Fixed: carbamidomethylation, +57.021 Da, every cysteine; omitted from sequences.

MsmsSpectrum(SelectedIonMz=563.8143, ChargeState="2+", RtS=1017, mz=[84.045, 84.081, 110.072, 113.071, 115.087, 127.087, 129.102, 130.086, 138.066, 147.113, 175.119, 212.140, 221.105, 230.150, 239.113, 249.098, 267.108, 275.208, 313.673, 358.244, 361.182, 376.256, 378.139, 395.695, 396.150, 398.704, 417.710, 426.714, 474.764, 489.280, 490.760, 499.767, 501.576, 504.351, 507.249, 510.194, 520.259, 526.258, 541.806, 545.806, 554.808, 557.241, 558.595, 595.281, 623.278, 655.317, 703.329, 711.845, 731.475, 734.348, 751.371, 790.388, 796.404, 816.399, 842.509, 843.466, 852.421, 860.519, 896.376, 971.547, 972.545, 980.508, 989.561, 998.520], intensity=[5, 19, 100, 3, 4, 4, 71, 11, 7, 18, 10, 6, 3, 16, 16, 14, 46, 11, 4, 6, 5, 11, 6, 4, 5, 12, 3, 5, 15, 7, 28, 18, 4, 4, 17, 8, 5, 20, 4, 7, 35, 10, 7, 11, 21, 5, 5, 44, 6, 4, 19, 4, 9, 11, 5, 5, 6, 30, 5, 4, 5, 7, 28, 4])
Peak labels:
y1	147.113
y2	275.208
y3	376.256
y4	504.351
y6	731.475
y7	860.519
y8	989.561
b2	267.108
b3	396.150
b4	510.194
b5	623.278
b6	751.371
b7	852.421
b7++	426.714
b8	980.508
b8++	490.760
y1-H2O	129.102
y1-NH3	130.086
y3-H2O	358.244
y7-H2O	842.509
y8-H2O	971.547
b2-H2O	249.098
b3-H2O	378.139
b6-NH3	734.348
b7-H2O++	417.710
a2	239.113
a5	595.281
prec-H2O++	554.808
internal KT-H2O	212.140
internal KT	230.150
immonium E-H2O	84.045
immonium K-NH3	84.081
immonium H	110.072
y8-H2O isotope	972.545
Candidate: HEENLKTKK (prob. 0.99)
Modifications: none; Elemental formula: C48H83N15O16; Theoretical neutral mass: 1125.6142 Da; Precursor mass error: -0.2 ppm; Bonds covered: 8 of 8; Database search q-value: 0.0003; Observed mass: 1125.614 Da

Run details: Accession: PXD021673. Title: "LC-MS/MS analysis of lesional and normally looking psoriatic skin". The sample comes from Homo sapiens. Conditions of this sample: material: healthy skin; clinical group: healthy volunteer. Peptides were produced with trypsin as the protease. Data were collected with HCD fragmentation on Q Exactive.